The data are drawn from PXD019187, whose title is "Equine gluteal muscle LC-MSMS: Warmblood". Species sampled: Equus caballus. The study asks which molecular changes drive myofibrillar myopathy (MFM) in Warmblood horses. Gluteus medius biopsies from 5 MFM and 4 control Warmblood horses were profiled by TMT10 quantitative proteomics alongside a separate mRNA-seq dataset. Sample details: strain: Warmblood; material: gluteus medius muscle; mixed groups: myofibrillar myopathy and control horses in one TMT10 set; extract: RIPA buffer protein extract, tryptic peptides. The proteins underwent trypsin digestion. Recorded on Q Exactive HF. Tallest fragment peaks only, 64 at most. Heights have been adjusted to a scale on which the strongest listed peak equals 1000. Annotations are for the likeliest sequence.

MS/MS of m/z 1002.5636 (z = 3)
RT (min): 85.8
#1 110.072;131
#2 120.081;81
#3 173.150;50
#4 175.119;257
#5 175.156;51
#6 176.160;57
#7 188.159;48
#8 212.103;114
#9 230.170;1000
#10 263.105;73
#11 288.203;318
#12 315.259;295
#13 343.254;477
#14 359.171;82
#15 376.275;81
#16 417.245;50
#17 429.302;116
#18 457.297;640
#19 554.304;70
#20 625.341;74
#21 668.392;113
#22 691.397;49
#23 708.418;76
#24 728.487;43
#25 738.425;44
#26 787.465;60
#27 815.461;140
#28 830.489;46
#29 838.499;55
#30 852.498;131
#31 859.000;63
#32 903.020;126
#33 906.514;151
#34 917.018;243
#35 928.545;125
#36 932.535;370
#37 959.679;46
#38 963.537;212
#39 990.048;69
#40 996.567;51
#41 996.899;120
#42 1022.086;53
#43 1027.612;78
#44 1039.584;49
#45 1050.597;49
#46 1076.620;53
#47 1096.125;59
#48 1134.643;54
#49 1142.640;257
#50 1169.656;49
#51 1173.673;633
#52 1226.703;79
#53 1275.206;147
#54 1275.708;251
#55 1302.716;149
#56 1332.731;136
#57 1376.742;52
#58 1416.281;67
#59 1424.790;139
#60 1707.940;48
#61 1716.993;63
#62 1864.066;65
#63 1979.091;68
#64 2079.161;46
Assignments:
y1 175.119
y2 288.203
y3 417.245
y4 554.304
y5 625.341
y6 738.425
y8 906.514
y9 963.537
y10 1076.620
y11 1173.673
y12 1302.716
y13²⁺ 830.489
y14 1716.993
y14²⁺ 859.000
y15 1864.066
y15²⁺ 932.535
y16 1979.091
y16²⁺ 990.048
y17²⁺ 1039.584
y18²⁺ 1096.125
y19²⁺ 1169.656
y21²⁺ 1275.206
b1 343.254
b2 457.297
b4 668.392
b5 815.461
b6 928.545
b7 1027.612
b8 1142.640
b11²⁺ 852.498
b12²⁺ 917.018
b14²⁺ 1022.086
b15²⁺ 1050.597
b17²⁺ 1134.643
b19²⁺ 1226.703
a1 315.259
a2 429.302
a5 787.465
precursor-H2O³⁺ 996.567
precursor-NH3³⁺ 996.899
int(NP) 212.103
int(PNF) 359.171
int(FGK[TMT6plex]E) 691.397
imm H 110.072
imm F 120.081
whole tag 230.170
y21²⁺ 13C 1275.708
Proposed peptide: [TMT6plex]-LNPNFLVDFGK[TMT6plex]EPLGPALAHEIR
Confidence: 99%
Modifications: a TMT 6/10/11-plex tag on the N-terminus and a TMT 6/10/11-plex tag on K11
Elemental formula: C134[13C]8H223N33[15N]2O36
Cleavages seen: 20 of 22
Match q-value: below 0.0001
From protein: Methanethiol oxidase (SELENBP1, F7CI32)
Organism: Equus caballus
Neutral mass: 3004.669 Da